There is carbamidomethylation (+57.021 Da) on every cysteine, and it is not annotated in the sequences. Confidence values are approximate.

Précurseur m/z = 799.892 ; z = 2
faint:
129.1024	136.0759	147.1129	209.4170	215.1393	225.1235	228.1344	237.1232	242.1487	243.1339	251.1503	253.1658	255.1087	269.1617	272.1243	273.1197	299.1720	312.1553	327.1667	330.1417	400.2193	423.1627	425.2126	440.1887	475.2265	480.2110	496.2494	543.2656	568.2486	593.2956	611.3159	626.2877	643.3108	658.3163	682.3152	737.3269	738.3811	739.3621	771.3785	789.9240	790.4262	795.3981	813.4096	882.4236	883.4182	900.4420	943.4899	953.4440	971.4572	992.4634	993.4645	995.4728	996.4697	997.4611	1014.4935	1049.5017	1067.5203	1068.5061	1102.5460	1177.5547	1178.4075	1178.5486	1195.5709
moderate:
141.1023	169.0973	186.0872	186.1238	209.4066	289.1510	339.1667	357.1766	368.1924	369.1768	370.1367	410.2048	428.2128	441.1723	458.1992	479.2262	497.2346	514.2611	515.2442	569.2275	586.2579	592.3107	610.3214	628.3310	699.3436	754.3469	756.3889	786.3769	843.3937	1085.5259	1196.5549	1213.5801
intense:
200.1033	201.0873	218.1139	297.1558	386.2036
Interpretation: ELNASLQGSGGAQPAQA
Est. probability: 0.99
Mods: none; Bond coverage: 13 of 16; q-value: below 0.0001; Protein match: Ferritin-like domain-containing protein (H16_A0139, Q0KFD0); Residues the ladder does not order: E1-L2, Q16-A17
Ion assignments: [(141.10, "internal PA-CO"), (169.10, "internal PA"), (186.09, "internal NA"), (200.10, "y2-H2O"), (201.09, "y2-NH3"), (215.14, "a2"), (218.11, "y2"), (225.12, "b2-H2O"), (228.13, "internal LN"), (242.15, "internal LQ"), (243.13, "b2"), (255.11, "internal NAS-H2O"), (272.12, "y3-NH3"), (273.12, "internal NAS"), (289.15, "y3"), (297.16, "internal AQP"), (299.17, "internal LNA"), (330.14, "internal QGSG"), (339.17, "b3-H2O"), (357.18, "b3"), (368.19, "y4-H2O"), (369.18, "y4-NH3"), (386.20, "y4"), (400.22, "a4"), (410.20, "b4-H2O"), (425.21, "internal QPAQ"), (428.21, "b4"), (497.23, "b5-H2O"), (514.26, "y5"), (515.24, "b5"), (610.32, "b6-H2O"), (628.33, "b6"), (682.32, "y8-NH3"), (699.34, "y8"), (738.38, "b7-H2O"), (739.36, "b7-NH3"), (756.39, "b7"), (786.38, "y9"), (795.40, "b8-H2O"), (813.41, "b8"), (843.39, "y10"), (882.42, "b9-H2O"), (883.42, "b9-NH3"), (900.44, "b9"), (953.44, "y11-H2O"), (971.46, "y11"), (996.47, "b11-H2O"), (997.46, "b11-NH3"), (1014.49, "b11"), (1067.52, "b12-H2O"), (1085.53, "b12"), (1195.57, "b13-H2O"), (1196.55, "b13-NH3"), (1213.58, "b13")]

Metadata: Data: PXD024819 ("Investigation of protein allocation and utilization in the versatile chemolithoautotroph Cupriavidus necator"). The sample analysed here came from Cupriavidus necator H16. The study asks how the chemolithoautotroph Cupriavidus necator H16 allocates its proteome across growth conditions. Cells were grown in chemostats limited by fructose, formate, succinate or ammonium, with the dilution (growth) rate raised stepwise from 0.05 to 0.25 per hour. Steady-state proteomes were quantified label-free and used to constrain a resource balance analysis model. Recorded for this sample: strain: H16 (DSM 428); genome: GCA_000009285.2; material: whole cells; setting: chemostat steady state; medium: minimal medium, ammonium limitation (fructose carbon source); dilution rate: 0.20 per hour. Proteolysis: trypsin. The fragmentation method was HCD, and the measurements were made on Q Exactive HF.